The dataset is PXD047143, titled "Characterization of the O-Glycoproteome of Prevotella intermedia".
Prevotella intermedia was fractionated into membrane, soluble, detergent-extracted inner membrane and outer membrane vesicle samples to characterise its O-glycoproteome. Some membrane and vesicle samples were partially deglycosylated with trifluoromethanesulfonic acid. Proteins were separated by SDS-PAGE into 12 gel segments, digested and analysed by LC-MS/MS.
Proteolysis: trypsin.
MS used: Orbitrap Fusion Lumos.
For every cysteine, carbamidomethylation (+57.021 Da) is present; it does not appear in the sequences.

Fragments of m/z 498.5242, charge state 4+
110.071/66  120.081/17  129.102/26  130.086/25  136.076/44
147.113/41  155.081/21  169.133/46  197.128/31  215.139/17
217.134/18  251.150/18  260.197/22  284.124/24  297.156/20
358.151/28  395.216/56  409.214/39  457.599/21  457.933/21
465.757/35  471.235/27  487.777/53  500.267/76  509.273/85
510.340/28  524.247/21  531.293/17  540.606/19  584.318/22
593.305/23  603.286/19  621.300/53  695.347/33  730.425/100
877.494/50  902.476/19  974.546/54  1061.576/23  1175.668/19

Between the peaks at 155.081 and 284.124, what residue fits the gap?
Gap 129.043: glutamate (E), residue mass 129.043.

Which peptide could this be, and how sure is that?
PGEISHPVLSPFGYHIIK
Match confidence: 0.99

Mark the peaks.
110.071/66[imm. H]  120.081/17[imm. F]  129.102/26[y(1)-H2O]  130.086/25[y(1)-NH3]  136.076/44[imm. Y]
147.113/41[y(1)]  155.081/21[b(2)]  169.133/46[int(PV-CO)]  197.128/31[int(PV)]  215.139/17[?]
217.134/18[?]  251.150/18[int(HI)]  260.197/22[y(2)]  284.124/24[b(3)]  297.156/20[?]
358.151/28[int(GYH)]  395.216/56[?]  409.214/39[b(8)²⁺]  457.599/21[y(12)³⁺]  457.933/21[y(12)³⁺ iso1]
465.757/35[b(9)²⁺]  471.235/27[int(GYHI)]  487.777/53[y(8)²⁺]  500.267/76[b(10)-H2O²⁺]  509.273/85[b(10)²⁺]
510.340/28[y(4)]  524.247/21[?]  531.293/17[y(9)²⁺]  540.606/19[?]  584.318/22[?]
593.305/23[a(6)]  603.286/19[b(6)-H2O]  621.300/53[b(6)]  695.347/33[?]  730.425/100[y(6)]
877.494/50[y(7)]  902.476/19[?]  974.546/54[y(8)]  1061.576/23[y(9)]  1175.668/19[?]

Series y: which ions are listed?
y1, y2, y4, y6, y7, y8, y9 and y12.

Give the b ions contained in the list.
b2, b3, b6, b8, b9 and b10.